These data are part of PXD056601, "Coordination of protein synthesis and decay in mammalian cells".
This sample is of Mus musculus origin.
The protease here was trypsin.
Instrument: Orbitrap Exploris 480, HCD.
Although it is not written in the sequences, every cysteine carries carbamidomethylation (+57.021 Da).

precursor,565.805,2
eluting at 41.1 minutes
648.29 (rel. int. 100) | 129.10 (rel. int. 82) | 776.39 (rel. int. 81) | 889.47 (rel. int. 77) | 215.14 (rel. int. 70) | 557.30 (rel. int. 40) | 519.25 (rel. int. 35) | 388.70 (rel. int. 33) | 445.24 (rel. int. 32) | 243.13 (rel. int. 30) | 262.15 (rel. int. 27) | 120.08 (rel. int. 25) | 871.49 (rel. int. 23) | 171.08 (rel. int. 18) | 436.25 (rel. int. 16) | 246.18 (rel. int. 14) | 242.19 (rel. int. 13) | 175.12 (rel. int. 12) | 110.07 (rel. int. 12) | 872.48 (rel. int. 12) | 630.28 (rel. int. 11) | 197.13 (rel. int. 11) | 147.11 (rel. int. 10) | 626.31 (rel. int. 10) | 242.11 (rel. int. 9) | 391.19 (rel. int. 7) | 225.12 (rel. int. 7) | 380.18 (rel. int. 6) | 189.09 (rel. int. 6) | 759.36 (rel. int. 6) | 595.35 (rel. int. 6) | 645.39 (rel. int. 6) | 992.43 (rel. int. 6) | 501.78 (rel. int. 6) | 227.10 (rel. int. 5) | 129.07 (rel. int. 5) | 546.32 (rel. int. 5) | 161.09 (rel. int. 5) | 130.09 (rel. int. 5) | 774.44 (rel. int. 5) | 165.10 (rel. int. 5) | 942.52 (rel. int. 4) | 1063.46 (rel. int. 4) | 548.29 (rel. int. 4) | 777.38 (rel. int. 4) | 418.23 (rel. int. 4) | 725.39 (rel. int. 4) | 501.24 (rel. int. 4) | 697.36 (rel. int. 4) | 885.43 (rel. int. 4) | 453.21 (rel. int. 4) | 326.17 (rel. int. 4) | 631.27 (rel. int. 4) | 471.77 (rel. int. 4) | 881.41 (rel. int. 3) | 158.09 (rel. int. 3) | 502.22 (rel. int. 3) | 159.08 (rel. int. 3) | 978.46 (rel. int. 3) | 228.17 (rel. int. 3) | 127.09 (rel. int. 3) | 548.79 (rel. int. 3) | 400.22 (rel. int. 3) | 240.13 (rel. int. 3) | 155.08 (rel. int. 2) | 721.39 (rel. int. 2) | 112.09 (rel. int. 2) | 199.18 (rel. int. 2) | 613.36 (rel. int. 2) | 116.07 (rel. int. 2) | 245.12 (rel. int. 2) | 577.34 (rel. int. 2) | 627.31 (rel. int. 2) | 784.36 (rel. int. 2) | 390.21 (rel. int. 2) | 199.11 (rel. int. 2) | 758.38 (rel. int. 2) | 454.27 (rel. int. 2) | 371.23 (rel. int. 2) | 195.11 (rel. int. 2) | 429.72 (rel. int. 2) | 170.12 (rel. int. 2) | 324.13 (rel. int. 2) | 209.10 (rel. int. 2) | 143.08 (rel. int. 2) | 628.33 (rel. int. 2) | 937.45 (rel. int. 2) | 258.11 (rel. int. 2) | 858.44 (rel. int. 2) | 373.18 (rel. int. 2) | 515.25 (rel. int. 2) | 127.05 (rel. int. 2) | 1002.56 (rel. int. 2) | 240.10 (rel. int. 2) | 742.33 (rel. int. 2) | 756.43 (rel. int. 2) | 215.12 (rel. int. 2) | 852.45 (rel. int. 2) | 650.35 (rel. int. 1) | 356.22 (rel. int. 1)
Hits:
1) TSAPEVKGDVK (99%)
Molecular formula: C48H83N13O18
Protein match: AHNAK nucleoprotein (Ahnak, E9Q616)
Residues: 526-536
Taxon: Mus musculus
Measured neutral mass: 1129.595 Da
Ions assigned:
m/z 129.10: y1-H2O
m/z 871.49: y8
m/z 171.08: b2-H2O
m/z 436.25: y8 2+
m/z 246.18: y2
m/z 147.11: y1
m/z 242.11: b3-H2O
m/z 189.09: b2
m/z 645.39: y6
m/z 546.32: y5
m/z 161.09: a2
m/z 130.09: y1-NH3
m/z 774.44: y7
m/z 942.52: y9
m/z 418.23: y4
m/z 885.43: b9
m/z 471.77: y9 2+
m/z 228.17: y2-H2O
m/z 400.22: y4-H2O
m/z 756.43: y7-H2O